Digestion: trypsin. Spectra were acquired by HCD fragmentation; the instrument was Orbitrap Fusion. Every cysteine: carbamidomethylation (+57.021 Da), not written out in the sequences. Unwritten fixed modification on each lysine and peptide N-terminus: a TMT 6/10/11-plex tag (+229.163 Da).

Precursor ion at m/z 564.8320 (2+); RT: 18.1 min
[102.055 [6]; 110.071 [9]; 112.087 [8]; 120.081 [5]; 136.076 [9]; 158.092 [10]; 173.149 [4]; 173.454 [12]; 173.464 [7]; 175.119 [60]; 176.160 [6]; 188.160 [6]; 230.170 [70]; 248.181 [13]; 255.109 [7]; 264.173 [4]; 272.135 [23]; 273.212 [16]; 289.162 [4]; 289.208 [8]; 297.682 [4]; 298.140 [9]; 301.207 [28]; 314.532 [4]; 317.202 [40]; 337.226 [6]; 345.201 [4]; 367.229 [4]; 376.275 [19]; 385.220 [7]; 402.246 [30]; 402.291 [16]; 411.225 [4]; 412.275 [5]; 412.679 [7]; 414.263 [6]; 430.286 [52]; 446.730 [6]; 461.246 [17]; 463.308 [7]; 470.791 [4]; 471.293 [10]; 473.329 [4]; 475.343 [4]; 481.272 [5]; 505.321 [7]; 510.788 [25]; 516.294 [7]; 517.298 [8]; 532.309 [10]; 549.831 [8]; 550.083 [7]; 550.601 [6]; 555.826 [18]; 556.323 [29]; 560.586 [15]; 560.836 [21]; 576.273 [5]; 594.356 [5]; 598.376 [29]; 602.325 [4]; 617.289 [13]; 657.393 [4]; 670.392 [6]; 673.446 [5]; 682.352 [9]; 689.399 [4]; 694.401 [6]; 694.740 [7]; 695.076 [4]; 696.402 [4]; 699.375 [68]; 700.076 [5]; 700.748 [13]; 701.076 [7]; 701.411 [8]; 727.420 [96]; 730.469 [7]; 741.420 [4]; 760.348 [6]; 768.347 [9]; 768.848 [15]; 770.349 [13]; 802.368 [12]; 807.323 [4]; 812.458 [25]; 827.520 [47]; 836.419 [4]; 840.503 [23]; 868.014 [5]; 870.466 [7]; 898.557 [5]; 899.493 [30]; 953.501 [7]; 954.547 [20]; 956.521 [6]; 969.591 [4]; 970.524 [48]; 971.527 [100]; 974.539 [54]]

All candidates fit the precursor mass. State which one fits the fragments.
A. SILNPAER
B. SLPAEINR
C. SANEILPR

Choice B (SLPAEINR). Compare the matched b and y ions: 6 for A, 12 for B and 5 for C.

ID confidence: almost certain
Ions assigned:
m/z 727.420: b_5
m/z 230.170: cleaved tag
m/z 699.375: y_6
m/z 175.119: y_1
m/z 430.286: b_2
m/z 317.202: b_1
m/z 402.246: y_3
m/z 598.376: b_4
m/z 556.323: parent-NH3++
m/z 812.458: y_7
m/z 272.135: y_2-NH3
m/z 840.503: b_6
m/z 954.547: b_7
m/z 555.826: parent-H2O++
m/z 402.291: a_2
m/z 158.092: y_1-NH3
m/z 682.352: y_6-NH3
m/z 298.140: int. PAE
m/z 289.208: a_1
m/z 112.087: R-NH3 immonium
m/z 385.220: y_3-NH3
m/z 102.055: E immonium
m/z 412.275: b_2-H2O
m/z 289.162: y_2
m/z 411.225: int. LPAE
m/z 602.325: y_5